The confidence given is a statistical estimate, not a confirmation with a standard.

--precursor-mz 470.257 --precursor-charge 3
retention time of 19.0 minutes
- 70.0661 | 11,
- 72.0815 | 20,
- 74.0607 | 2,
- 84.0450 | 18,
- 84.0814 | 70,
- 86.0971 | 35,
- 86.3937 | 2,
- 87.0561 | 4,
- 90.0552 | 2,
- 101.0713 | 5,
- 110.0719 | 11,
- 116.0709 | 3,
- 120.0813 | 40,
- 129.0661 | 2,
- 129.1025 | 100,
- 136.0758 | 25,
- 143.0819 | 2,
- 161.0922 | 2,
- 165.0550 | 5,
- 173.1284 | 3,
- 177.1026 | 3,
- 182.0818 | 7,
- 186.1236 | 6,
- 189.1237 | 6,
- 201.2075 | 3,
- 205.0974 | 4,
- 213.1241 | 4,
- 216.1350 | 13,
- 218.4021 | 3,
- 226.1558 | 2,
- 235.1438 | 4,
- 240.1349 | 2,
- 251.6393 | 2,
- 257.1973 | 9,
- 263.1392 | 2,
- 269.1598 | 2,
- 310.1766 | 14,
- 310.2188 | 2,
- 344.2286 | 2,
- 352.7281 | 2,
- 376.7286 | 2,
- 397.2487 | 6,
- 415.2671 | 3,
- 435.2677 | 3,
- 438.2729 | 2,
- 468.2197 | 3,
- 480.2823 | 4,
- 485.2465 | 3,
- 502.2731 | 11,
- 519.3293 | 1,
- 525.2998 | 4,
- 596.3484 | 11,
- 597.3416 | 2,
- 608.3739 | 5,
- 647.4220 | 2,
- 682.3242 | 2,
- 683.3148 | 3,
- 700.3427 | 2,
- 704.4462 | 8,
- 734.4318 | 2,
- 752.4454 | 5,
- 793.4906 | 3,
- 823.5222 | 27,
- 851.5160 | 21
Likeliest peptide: KQNNQSLASKKY
Probability: 0.99
Chemical formula: C60H101N19O20
Calculated monoisotopic mass: 1407.7470 Da
Backbone bonds with an ion: 7 of 11
Protein match: Prickle-like protein 1 (PRICKLE1, Q96MT3)
Residues: 456-467
Observed mass: 1407.749 Da
Residues the ladder does not order: K1-N4, Q5-S6
Ion assignments:
* 182.0818 = y(1)
* 310.1766 = y(2)
* 438.2729 = y(3)
* 525.2998 = y(4)
* 596.3484 = y(5)
* 485.2465 = b(4)
* 700.3427 = b(6)
* 240.1349 = b(2)-NH3
* 177.1026 = b(3)-H2O^2
* 468.2197 = b(4)-NH3
* 682.3242 = b(6)-H2O
* 683.3148 = b(6)-NH3
* 84.0450 = Q-NH3 immonium
* 84.0814 = K-NH3 immonium
* 86.0971 = L/I immonium
* 87.0561 = N immonium
* 101.0713 = Q immonium
* 136.0758 = Y immonium

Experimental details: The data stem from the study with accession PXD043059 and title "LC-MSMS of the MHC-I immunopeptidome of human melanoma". The sample was prepared from Homo sapiens. Experimental condition: extract: MHC class I immunoprecipitated peptides. Which protease was used? None; the peptides were measured undigested. The instrument used was orbitrap.